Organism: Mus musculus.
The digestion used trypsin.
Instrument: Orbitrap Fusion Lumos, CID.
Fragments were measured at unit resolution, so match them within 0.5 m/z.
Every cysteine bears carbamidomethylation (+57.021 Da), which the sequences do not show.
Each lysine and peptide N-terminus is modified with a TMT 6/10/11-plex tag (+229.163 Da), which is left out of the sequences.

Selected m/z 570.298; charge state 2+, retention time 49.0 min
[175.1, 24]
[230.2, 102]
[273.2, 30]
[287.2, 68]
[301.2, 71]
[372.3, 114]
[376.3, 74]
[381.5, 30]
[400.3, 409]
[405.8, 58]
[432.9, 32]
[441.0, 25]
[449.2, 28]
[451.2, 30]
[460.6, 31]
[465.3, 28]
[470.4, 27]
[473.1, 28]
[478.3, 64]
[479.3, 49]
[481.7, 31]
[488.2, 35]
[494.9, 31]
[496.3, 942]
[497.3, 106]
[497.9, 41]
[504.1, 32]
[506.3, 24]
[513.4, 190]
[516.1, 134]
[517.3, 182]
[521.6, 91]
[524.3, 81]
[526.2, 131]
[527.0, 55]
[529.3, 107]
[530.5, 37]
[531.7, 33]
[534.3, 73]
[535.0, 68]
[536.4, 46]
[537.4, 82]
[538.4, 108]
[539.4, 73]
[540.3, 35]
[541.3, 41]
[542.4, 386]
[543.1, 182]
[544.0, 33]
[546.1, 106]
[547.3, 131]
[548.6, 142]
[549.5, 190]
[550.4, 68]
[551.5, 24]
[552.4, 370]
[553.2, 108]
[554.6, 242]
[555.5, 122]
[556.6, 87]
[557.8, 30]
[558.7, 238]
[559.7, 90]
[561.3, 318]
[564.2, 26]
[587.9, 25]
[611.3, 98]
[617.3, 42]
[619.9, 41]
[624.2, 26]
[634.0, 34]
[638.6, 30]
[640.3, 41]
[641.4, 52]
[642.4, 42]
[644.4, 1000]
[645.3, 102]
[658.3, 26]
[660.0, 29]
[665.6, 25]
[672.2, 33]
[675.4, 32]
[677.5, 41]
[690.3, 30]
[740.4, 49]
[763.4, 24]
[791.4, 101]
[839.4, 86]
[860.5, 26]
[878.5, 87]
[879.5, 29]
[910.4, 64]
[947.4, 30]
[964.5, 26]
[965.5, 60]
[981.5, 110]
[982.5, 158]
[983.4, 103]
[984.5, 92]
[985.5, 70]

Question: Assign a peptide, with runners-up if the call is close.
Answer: AVEDFSSR [99%]

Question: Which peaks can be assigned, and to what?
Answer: 175.1 y1; 496.3 y4; 611.3 y5; 740.4 y6; 839.4 y7; 301.2 b1; 400.3 b2; 529.3 b3; 644.4 b4; 791.4 b5; 878.5 b6; 965.5 b7; 478.3 y4-H2O; 860.5 b6-H2O; 947.4 b7-H2O; 273.2 a1; 372.3 a2; 561.3 precursor-H2O^2+; 497.3 y4 M+1; 530.5 b3 M+1; 645.3 b4 M+1; 879.5 b6 M+1

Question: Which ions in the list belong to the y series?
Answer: y1, y4, y5, y6 and y7.

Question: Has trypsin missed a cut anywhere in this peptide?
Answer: No missed sites.

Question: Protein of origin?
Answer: Baculoviral IAP repeat-containing protein 2 (Birc2, Q62210), residues 159 to 166.

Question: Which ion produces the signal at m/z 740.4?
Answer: The peak at m/z 740.4 is y6: the last 6 residues (EDFSSR), charge 1+.